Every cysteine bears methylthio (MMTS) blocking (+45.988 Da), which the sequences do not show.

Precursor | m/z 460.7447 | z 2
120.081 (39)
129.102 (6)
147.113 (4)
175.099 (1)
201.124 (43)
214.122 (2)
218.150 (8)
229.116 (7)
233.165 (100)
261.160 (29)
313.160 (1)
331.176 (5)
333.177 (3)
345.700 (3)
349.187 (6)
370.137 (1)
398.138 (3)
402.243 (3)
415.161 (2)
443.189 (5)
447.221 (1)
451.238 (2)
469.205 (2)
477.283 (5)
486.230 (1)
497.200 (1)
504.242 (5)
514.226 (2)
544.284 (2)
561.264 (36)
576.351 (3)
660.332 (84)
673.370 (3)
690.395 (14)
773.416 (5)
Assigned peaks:
ion	m/z
imm. F	120.081
y1-H2O+	129.102
y1+	147.113
y2-NH3+	201.124
y2+	218.150
a2+	233.165
b2+	261.160
y3+	333.177
y4+	447.221
y5-H2O+	486.230
y5+	504.242
y6+	561.264
y7+	660.332
y8+	773.416
Candidate peptides:
  FIVGGNDAK (prob. 0.99)
PTMs: none; Elemental formula: C41H65N11O13; Monoisotopic mass: 919.4763 Da; Precursor error: -1.6 ppm; Intensity explained: 83%; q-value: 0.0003; Observed mass: 919.475 Da; Order taken from the database: none

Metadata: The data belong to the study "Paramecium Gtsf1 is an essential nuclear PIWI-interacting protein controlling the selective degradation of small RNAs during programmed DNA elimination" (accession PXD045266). Source organism: Paramecium triaurelia. Experimental condition: strain: 51; material: whole cells; time: about 1.5 h before onset of autogamy; extract: anti-FLAG immunoprecipitation. Proteins were digested with trypsin. Data acquired on LTQ Orbitrap Elite.